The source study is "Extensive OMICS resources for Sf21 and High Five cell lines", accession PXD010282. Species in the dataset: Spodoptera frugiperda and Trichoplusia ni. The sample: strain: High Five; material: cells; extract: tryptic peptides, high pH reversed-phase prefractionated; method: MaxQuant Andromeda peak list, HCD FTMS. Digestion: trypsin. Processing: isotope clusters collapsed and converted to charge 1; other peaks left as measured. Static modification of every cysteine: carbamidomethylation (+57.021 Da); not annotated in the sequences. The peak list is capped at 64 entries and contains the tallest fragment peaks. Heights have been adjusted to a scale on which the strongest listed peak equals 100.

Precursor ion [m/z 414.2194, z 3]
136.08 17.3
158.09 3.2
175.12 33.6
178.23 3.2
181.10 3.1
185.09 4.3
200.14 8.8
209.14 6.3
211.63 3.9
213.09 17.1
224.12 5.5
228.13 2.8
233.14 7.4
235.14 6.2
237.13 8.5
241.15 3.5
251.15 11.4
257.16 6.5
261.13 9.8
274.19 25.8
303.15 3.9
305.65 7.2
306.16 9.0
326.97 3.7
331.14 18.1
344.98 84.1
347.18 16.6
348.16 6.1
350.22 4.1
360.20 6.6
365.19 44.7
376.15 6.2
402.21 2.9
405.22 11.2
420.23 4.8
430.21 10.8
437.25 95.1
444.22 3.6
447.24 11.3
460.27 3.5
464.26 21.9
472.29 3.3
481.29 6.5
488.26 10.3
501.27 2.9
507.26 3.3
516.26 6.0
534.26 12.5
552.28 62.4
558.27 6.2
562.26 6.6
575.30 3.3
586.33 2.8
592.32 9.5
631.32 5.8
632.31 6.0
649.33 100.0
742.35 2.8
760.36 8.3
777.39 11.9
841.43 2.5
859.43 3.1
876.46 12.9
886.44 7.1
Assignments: 175.12 y1 +R, 274.19 y2 +V, 437.25 y3 +Y, 552.28 y4 +D, 649.33 y5 +P, 777.39 y6 +Q, 876.46 y7 +V, 507.26 y8^2 +H, 228.13 b2 +NL, 365.19 b3 +H, 464.26 b4 +V, 592.32 b5 +Q, 158.09 y1-NH3, 257.16 y2-NH3, 420.23 y3-NH3, 534.26 y4-H2O, 631.32 y5-H2O, 632.31 y5-NH3, 760.36 y6-NH3, 859.43 y7-NH3, 347.18 b3-H2O, 447.24 b4-NH3, 224.12 b4-NH3^2, 575.30 b5-NH3, 200.14 a2, 185.09 internal PD-CO, 209.14 internal HV-CO, 213.09 internal PD, 237.13 internal HV, 251.15 internal LH, 350.22 internal LHV, 376.15 internal PDY, 136.08 imm Y
Possible identities:
1. NLHVQPDYVR (99%)
Monoisotopic mass: 1239.6360 Da
Intensity explained: 69%
Bond coverage: 8 of 9
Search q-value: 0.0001
Observed mass: 1239.636 Da
Order not fixed by the main ion series: N1-L2